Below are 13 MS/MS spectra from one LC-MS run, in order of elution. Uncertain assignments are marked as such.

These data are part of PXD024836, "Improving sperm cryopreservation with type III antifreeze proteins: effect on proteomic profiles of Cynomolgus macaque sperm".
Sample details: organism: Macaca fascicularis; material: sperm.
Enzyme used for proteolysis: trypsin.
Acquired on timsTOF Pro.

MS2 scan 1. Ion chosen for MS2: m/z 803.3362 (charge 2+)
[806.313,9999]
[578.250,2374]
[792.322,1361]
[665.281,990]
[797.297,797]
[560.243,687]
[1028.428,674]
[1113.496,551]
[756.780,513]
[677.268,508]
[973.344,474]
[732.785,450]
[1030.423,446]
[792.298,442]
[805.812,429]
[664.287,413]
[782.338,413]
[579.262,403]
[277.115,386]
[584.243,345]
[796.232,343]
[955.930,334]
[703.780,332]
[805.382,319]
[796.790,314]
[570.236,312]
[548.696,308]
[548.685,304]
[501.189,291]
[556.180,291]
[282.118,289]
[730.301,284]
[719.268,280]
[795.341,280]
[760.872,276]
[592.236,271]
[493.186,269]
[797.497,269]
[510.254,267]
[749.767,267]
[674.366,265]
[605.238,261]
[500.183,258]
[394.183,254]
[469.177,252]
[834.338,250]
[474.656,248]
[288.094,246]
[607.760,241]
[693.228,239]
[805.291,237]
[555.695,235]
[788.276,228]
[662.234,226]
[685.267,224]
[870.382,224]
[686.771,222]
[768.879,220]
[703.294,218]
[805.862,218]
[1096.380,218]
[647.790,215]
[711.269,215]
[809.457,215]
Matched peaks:
578.250,y5
1113.496,y9
665.281,y11++
277.115,b2
493.186,b4
1028.428,b8
686.771,b11++
730.301,b12++
560.243,y5-H2O
Potential peptides:
1. FETDTYRDPSC[Carbamidomethyl]SK 0.45
2. other 0.55

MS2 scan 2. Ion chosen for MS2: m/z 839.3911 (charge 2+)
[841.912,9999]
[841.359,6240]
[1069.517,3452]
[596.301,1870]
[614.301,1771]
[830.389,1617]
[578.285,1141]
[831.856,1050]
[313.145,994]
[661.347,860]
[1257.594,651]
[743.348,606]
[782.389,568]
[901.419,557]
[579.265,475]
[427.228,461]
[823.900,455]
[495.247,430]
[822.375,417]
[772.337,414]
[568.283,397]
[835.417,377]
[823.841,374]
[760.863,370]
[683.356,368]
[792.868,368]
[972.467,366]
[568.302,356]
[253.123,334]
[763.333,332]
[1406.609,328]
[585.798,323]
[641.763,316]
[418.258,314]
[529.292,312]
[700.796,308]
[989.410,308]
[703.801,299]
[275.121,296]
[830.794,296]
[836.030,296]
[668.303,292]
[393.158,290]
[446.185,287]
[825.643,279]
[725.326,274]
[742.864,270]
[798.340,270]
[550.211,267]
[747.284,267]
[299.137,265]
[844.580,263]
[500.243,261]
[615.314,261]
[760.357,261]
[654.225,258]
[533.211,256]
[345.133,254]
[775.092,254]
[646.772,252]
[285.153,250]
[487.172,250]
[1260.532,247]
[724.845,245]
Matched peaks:
418.258,y4
661.347,y6
724.845,y13++
760.357,y14++
533.211,b6
1260.532,b12
529.292,y5-NH3
299.137,b4-H2O
830.389,precursor-H2O++
760.863,y14++ 13C
Potential peptides:
1. SAASTDQQDIDQASLK 0.65
2. other 0.35

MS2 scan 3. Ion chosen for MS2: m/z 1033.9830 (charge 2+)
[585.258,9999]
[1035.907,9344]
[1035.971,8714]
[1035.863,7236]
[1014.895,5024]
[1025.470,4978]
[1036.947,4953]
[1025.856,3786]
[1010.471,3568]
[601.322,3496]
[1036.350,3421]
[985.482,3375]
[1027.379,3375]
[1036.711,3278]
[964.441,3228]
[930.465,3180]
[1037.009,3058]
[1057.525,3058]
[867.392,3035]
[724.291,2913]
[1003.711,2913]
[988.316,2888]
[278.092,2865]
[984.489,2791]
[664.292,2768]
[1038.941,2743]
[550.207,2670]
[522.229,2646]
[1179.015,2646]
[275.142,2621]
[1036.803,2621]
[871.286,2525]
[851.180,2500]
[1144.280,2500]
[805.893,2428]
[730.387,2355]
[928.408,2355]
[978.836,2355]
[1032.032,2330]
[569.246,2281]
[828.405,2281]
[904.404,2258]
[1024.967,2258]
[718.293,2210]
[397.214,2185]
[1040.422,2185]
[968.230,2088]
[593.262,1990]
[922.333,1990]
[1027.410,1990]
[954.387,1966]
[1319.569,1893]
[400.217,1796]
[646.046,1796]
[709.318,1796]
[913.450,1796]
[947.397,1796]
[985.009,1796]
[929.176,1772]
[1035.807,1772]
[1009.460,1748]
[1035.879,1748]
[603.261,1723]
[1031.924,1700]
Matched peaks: no ion series assigned
Potential peptides: no confident match

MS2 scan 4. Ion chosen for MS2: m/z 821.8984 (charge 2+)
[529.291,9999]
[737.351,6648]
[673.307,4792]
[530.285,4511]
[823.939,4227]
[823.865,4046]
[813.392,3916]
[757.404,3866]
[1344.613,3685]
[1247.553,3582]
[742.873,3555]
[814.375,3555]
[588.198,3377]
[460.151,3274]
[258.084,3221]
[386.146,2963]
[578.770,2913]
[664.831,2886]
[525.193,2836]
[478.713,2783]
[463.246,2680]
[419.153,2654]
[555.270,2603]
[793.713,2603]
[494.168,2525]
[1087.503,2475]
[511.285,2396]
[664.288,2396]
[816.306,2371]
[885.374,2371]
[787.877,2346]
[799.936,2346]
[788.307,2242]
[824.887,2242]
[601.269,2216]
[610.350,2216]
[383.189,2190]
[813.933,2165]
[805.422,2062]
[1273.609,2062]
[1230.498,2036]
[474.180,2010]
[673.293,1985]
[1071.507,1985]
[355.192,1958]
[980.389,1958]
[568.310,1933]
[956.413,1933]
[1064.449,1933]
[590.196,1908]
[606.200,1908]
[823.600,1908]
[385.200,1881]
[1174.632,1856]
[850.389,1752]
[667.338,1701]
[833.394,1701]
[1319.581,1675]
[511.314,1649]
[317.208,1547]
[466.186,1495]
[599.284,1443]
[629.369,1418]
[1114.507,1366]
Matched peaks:
529.291,y5
757.404,y7
1087.503,y10
1247.553,y11
1344.613,y12
1114.507,b10
511.285,y5-H2O
610.350,y6-H2O
1230.498,y11-NH3
664.288,y12-NH3++
813.392,precursor-NH3++
Potential peptides:
1. AVKPC[Carbamidomethyl]QSDEVPDGIK 0.65
2. other 0.35

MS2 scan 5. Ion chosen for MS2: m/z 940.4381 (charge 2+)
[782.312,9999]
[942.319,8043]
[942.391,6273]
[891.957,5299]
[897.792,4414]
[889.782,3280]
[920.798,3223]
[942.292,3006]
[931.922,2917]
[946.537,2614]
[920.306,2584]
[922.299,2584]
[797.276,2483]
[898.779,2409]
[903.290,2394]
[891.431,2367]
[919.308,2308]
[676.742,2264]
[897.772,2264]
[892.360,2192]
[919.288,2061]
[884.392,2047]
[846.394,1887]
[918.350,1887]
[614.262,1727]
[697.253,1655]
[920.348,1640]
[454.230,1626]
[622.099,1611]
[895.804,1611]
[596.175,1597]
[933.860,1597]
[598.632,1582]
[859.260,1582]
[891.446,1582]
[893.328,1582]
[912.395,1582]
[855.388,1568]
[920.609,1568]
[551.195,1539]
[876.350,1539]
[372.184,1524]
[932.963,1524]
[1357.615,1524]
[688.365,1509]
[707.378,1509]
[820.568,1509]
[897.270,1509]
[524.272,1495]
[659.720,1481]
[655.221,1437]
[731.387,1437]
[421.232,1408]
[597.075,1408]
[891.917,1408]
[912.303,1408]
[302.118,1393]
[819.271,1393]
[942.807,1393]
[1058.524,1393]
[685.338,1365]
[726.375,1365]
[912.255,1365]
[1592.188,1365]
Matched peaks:
782.312,y7
855.388,y16++
1058.524,y11-H3PO4
846.394,y16-H2O++
707.378,b7-NH3
891.446,precursor-H3PO4++
931.922,precursor-NH3++
Potential peptides:
1. IGPQQSISTSVGPS[Phospho]ASQR 0.30
2. IGPQQSISTSVGPSAS[Phospho]QR 0.25
3. other 0.45

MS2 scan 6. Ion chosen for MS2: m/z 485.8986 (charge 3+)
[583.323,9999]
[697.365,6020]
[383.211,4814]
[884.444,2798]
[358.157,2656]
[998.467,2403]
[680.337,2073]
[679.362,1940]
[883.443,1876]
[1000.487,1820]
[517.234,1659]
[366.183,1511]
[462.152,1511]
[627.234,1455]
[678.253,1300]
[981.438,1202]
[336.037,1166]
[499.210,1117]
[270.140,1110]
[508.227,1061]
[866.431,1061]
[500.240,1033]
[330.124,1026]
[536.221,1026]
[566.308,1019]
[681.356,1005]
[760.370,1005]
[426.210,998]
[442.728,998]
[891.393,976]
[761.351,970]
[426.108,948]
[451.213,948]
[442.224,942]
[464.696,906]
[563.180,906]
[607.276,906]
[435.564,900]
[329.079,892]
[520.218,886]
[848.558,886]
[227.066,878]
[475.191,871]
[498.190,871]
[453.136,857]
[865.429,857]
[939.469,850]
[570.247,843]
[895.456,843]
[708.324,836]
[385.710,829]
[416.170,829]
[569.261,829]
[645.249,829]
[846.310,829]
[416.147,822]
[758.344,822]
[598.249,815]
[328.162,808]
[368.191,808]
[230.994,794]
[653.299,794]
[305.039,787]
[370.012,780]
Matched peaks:
383.211,y3
583.323,y5
697.365,y6
883.443,y7
442.224,y7++
998.467,y8
358.157,b3
366.183,y3-NH3
679.362,y6-H2O
680.337,y6-NH3
865.429,y7-H2O
981.438,y8-NH3
330.124,int. DVD
442.728,y7++ 13C
866.431,y7-H2O 13C
884.444,y7 13C
Potential peptides:
1. LEDVDWNSIAHR isolated at M+1 0.85
2. other 0.15
Molecular formula: C63H95N19O21
Backbone bonds with an ion: 6 of 11

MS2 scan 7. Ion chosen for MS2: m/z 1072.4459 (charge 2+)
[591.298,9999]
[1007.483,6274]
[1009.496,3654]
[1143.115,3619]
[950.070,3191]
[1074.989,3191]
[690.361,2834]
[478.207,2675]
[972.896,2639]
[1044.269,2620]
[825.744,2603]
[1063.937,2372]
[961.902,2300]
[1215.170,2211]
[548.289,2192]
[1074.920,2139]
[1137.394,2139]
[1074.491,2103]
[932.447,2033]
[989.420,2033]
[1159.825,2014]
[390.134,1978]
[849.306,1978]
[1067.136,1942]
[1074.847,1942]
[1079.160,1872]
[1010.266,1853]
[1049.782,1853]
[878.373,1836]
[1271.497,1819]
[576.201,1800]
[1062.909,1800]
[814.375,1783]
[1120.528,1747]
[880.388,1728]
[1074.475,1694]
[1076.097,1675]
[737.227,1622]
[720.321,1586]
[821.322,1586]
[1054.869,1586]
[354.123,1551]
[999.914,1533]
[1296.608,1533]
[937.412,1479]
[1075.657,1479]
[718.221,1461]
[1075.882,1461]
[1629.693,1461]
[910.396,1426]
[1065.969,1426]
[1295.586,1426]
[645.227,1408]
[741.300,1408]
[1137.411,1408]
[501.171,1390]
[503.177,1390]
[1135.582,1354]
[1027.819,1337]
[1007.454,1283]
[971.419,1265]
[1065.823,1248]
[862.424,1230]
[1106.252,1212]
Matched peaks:
478.207,y4
591.298,y5
690.361,y6
1007.483,y9
1135.582,y10
1295.586,y11
576.201,b6
849.306,b8
1137.411,b10
501.171,b5-H2O
718.221,b7-H2O
821.322,a8
1063.937,precursor-NH3++
Potential peptides:
1. SAC[Carbamidomethyl]AEGC[Carbamidomethyl]IC[Carbamidomethyl]QPGYVLSEDK 0.90
Molecular formula: C87H138N24O33S3
Error: -11.6 ppm
Backbone bonds with an ion: 7 of 18

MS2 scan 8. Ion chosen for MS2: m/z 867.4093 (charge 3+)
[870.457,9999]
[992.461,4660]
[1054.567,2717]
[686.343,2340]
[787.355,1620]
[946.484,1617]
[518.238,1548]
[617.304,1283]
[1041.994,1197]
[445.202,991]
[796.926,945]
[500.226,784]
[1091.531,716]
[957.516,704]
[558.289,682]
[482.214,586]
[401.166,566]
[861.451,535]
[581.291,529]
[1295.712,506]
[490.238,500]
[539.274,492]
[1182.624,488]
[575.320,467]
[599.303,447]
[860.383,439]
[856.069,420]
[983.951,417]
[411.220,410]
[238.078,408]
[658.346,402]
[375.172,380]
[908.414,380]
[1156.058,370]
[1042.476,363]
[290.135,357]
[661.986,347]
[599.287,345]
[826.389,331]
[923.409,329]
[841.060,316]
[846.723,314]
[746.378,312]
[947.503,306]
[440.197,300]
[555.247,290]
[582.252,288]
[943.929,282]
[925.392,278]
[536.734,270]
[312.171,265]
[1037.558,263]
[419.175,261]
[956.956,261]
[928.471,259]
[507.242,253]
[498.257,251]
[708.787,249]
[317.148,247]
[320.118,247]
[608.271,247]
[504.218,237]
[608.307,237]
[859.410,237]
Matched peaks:
312.171,y2
908.414,y15++
943.929,y16++
992.461,y17++
1041.994,y18++
1091.531,y19++
1156.058,y20++
290.135,b3
419.175,b4
518.238,b5
617.304,b6
983.951,y17-NH3++
401.166,b4-H2O
500.226,b5-H2O
599.303,b6-H2O
Potential peptides:
1. STTEVVPALDDLNSHVTC[Carbamidomethyl]SVYHR 0.90
Molecular formula: C110H174N32O39S
Error: -10.6 ppm
Backbone bonds with an ion: 7 of 22

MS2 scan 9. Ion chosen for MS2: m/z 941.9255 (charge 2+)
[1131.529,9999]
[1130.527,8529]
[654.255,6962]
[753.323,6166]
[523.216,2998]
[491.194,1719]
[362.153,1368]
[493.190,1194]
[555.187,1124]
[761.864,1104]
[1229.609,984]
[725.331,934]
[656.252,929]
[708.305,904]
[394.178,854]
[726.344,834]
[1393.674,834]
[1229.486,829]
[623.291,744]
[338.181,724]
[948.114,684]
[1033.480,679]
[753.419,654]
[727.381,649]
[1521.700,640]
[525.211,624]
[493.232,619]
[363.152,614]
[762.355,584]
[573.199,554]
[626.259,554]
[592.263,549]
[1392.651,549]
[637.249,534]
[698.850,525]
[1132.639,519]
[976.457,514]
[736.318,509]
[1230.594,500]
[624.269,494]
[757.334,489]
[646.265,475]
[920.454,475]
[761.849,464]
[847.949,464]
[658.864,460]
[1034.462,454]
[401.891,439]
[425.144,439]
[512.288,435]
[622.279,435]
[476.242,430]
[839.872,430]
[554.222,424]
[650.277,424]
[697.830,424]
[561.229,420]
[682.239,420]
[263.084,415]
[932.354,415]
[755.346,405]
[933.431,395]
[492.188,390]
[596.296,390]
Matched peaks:
512.288,y4
976.457,y8
1033.480,y9
1130.527,y10
1392.651,y12
1521.700,y13
362.153,b3
491.194,b4
654.255,b5
753.323,b6
626.259,a5
725.331,a6
338.181,int. SHL
523.216,int. VMEY
1131.529,y10 13C
Potential peptides:
1. MVMEYVPGGEMFSHLR 0.90
Molecular formula: C83H127N21O23S3
Error: -11.2 ppm
Backbone bonds with an ion: 7 of 15

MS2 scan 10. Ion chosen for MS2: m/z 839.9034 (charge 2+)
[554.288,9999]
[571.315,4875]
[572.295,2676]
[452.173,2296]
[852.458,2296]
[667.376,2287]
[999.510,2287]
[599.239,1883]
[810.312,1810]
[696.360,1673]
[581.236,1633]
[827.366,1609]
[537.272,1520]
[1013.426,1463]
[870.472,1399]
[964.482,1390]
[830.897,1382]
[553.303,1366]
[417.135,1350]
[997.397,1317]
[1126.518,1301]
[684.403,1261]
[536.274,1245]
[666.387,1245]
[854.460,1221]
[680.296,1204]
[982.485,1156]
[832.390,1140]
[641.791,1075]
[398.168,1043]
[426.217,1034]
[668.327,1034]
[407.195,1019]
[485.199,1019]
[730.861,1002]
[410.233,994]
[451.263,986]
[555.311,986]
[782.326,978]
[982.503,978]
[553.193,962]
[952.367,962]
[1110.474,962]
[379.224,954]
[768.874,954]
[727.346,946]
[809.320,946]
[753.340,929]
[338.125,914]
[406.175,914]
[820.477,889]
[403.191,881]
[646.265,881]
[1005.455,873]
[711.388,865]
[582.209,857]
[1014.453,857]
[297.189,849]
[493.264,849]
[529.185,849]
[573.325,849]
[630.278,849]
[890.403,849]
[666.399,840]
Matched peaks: no ion series assigned
Potential peptides: unassigned

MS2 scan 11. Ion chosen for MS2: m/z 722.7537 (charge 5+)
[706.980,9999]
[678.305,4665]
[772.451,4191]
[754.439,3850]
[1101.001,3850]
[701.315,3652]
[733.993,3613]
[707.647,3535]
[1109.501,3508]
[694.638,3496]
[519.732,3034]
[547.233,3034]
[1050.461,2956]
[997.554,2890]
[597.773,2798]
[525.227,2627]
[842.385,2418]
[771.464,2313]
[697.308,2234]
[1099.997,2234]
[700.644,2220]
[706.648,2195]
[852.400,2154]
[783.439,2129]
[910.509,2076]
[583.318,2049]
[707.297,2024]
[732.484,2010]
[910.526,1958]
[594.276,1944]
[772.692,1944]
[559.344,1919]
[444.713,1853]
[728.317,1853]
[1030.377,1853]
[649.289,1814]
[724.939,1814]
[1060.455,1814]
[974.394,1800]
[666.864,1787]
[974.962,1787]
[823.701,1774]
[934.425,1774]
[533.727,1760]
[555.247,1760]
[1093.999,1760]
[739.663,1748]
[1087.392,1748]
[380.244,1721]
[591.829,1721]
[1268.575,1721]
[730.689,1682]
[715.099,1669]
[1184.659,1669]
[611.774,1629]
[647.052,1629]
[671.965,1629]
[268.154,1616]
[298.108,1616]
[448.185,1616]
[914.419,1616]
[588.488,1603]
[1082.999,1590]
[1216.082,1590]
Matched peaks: no ion series assigned
Potential peptides: no peptide assigned

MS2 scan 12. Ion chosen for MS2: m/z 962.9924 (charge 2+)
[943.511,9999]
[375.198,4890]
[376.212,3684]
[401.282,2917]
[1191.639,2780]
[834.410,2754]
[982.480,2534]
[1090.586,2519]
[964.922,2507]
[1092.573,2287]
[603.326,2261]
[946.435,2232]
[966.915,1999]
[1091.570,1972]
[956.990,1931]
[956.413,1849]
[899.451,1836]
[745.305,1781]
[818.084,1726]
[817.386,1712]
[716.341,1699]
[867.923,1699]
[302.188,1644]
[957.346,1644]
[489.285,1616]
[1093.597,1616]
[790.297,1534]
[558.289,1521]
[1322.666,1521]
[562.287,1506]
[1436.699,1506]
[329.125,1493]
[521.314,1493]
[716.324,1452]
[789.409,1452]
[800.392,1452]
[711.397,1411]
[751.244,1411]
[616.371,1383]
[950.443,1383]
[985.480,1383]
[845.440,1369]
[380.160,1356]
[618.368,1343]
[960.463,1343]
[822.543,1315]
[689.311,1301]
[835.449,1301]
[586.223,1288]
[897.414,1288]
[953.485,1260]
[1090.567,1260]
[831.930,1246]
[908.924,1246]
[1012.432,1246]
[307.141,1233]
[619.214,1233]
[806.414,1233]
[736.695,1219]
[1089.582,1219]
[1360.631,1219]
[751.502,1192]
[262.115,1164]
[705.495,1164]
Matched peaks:
401.282,y3
616.371,y5
943.511,y8
1090.586,y9
1322.666,y11
1436.699,y12
831.930,y14++
262.115,b2
375.198,b3
834.410,b7
716.341,b6-NH3
817.386,b7-NH3
806.414,a7
953.485,precursor-H2O++
380.160,int. MTF
Potential peptides:
1. FNIINMTFPTESQIIR isolated at M+1 0.90
Molecular formula: C87H138N22O25S
Backbone bonds with an ion: 8 of 15

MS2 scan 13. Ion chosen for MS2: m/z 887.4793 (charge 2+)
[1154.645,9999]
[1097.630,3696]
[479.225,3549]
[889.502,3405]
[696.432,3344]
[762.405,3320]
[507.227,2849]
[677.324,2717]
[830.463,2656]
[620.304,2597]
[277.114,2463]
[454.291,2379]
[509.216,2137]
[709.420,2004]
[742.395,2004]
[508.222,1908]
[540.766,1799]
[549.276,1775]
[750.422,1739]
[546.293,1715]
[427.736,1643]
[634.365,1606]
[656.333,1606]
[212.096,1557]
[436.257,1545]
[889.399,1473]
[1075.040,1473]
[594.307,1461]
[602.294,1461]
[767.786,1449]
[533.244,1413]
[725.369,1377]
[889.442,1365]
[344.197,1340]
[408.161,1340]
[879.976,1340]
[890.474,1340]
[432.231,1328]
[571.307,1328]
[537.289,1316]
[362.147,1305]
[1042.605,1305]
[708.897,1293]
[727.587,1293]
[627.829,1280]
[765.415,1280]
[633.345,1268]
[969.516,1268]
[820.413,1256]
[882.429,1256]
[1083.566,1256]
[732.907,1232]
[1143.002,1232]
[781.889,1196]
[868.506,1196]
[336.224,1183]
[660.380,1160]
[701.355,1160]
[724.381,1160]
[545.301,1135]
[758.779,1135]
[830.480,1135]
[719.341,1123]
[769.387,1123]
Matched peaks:
454.291,y4
830.480,y7
1097.630,y10
1154.645,y11
634.365,y12++
277.114,b2
408.161,b3
507.227,b4
620.304,b5
677.324,b6
602.294,b5-H2O
479.225,a4
344.197,int. MVL
Potential peptides:
1. FEMVLGPAVYNVPLPK 0.65
2. other 0.35